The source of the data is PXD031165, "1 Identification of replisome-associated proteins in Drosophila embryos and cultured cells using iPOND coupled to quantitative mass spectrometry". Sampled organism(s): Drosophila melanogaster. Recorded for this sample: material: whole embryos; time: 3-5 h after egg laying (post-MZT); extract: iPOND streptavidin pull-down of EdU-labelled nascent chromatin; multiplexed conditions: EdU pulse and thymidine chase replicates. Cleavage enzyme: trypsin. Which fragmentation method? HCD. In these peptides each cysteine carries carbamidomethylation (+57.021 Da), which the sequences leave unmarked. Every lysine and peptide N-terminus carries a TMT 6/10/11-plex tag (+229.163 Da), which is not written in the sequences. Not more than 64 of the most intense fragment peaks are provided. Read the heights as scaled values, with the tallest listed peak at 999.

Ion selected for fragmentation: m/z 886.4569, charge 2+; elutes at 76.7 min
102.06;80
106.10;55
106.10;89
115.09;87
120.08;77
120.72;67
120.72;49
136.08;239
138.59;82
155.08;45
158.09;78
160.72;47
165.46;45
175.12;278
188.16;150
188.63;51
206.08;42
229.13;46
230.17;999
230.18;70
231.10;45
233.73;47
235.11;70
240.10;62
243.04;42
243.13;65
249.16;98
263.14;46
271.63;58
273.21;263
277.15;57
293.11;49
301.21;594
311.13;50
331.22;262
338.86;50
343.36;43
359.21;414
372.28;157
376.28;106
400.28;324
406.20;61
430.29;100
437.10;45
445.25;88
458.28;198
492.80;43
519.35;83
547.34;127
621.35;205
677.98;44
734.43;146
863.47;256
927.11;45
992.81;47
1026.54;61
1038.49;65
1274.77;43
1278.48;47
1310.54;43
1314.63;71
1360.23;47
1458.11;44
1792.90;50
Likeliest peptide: EVYLEYATEQAAR (confident, 99%)
PTMs: only the fixed ones
Elemental formula: C76[13C]4H123N18[15N]O26
Error: +0.1 ppm
Bonds covered: 8 of 12
Taxon: Drosophila melanogaster
Neutral mass: 1770.899 Da
Fragment annotation:
102.06;80 Imm-E
106.10;55 ?
106.10;89 ?
115.09;87 ?
120.08;77 ?
120.72;67 ?
120.72;49 ?
136.08;239 Imm-Y
138.59;82 ?
155.08;45 ?
158.09;78 y1-17
160.72;47 ?
165.46;45 ?
175.12;278 y1
188.16;150 ?
188.63;51 ?
206.08;42 ?
229.13;46 y2-17
230.17;999 whole tag
230.18;70 ?
231.10;45 ?
233.73;47 ?
235.11;70 ?
240.10;62 ?
243.04;42 ?
243.13;65 ?
249.16;98 ?
263.14;46 ?
271.63;58 ?
273.21;263 ?
277.15;57 ?
293.11;49 ?
301.21;594 ?
311.13;50 ?
331.22;262 a1
338.86;50 ?
343.36;43 ?
359.21;414 b1
372.28;157 ?
376.28;106 ?
400.28;324 ?
406.20;61 YLE internal
430.29;100 a2
437.10;45 ?
445.25;88 y4
458.28;198 b2
492.80;43 ?
519.35;83 ?
547.34;127 ?
621.35;205 b3
677.98;44 ?
734.43;146 b4
863.47;256 b5
927.11;45 ?
992.81;47 ?
1026.54;61 b6
1038.49;65 y9
1274.77;43 ?
1278.48;47 ?
1310.54;43 ?
1314.63;71 y11
1360.23;47 ?
1458.11;44 ?
1792.90;50 ?